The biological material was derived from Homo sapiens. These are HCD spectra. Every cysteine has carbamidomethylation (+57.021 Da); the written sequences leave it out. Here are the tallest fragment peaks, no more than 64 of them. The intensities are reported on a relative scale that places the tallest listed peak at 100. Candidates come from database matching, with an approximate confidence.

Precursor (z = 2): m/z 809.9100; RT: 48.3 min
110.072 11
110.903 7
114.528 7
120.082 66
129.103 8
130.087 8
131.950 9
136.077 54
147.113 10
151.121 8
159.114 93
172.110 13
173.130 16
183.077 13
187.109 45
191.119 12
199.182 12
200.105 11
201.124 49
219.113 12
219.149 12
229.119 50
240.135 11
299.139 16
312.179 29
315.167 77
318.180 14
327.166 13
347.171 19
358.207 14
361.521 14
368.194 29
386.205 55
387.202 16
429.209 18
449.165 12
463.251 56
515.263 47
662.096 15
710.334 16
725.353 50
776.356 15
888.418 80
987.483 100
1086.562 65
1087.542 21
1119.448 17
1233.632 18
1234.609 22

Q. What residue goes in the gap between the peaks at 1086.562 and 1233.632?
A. The separation is 147.070, consistent with phenylalanine (F) at residue mass 147.068.

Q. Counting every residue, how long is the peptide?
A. 14 amino acid residues.

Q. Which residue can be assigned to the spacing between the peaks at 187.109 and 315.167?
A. For a gap of 128.058, the match is glutamine (Q), with residue mass 128.059.

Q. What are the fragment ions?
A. 147.113 [y1 +K] | 463.251 [y4 +STQ] | 725.353 [y6 +FD] | 888.418 [y7 +Y] | 987.483 [y8 +V] | 1086.562 [y9 +V] | 1233.632 [y10 +F] | 187.109 [b2 +SV] | 315.167 [b3 +Q] | 386.205 [b4 +A] | 129.103 [y1-H2O] | 130.087 [y1-NH3] | 358.207 [y3-H2O] | 368.194 [b4-H2O] | 515.263 [b5-H2O] | 159.114 [a2] | 172.110 [int(QA-CO)] | 191.119 [int(AF-CO)] | 200.105 [int(QA)] | 219.113 [int(AF)] | 318.180 [int(AFV)] | 120.082 [imm(F)] | 136.077 [imm(Y)]

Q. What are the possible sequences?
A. SVQAFVVYFDSTQK - 0.99

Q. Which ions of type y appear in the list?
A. y1, y4, y6, y7, y8, y9 and y10.

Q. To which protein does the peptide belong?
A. Alpha- and gamma-adaptin-binding protein p34 (AAGAB, Q6PD74), residues 76 to 89.

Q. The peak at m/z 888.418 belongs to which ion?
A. m/z 888.418 is y7: the last 7 residues (YFDSTQK), charge 1+.

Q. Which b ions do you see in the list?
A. b2, b3 and b4.